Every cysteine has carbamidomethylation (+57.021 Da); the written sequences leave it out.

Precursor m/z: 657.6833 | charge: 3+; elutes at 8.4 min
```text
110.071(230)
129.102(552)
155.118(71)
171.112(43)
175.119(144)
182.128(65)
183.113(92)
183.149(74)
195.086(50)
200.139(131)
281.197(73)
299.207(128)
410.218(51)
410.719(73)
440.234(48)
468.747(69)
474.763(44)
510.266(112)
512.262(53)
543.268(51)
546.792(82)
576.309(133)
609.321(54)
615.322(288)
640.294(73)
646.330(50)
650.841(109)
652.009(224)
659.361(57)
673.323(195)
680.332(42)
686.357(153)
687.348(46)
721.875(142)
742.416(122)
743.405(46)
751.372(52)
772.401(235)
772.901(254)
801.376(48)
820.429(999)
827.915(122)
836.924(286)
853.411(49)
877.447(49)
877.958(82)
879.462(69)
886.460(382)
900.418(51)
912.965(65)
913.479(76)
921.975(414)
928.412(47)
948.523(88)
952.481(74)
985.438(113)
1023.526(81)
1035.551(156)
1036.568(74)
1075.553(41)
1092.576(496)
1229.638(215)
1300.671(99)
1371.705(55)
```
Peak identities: 175.119 y1+ | 510.266 y4+ | 820.429 y7+ | 410.719 y7++ | 948.523 y8+ | 474.763 y8++ | 1035.551 y9+ | 1092.576 y10+ | 546.792 y10++ | 1229.638 y11+ | 615.322 y11++ | 1300.671 y12+ | 650.841 y12++ | 1371.705 y13+ | 686.357 y13++ | 721.875 y14++ | 772.401 y15++ | 836.924 y16++ | 886.460 y17++ | 921.975 y18++ | 200.139 b2+ | 299.207 b3+ | 742.416 b8+ | 879.462 b9+ | 440.234 b9++ | 468.747 b10++ | 1023.526 b11+ | 512.262 b11++ | 576.309 b12++ | 1075.553 y10-NH3+ | 827.915 y16-H2O++ | 877.447 y17-H2O++ | 912.965 y18-H2O++ | 182.128 b2-H2O+ | 183.113 b2-NH3+ | 281.197 b3-H2O+ | 652.009 p-NH3+++ | 171.112 internal AV | 195.086 internal HG | 110.071 immonium H | 772.901 y15++ isotope
Best hit: KAVETAAAHGSKPNVYATR
Posterior probability: 99%
Other possibilities: n/a
PTMs: none
Elemental formula: C85H139N27O27
Theoretical neutral mass: 1970.0334 Da
Matched intensity: 77%
Bond coverage: 14 of 18
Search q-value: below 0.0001
Protein match: Protein-glutamine gamma-glutamyltransferase K (TGM1, F1MBB7)

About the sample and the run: Biological source: Bos taurus. Recorded for this sample: strain: Holstein; material: rumen epithelium. The peptides come from proteins digested with trypsin. Recorded with HCD fragmentation (instrument: Q Exactive HF).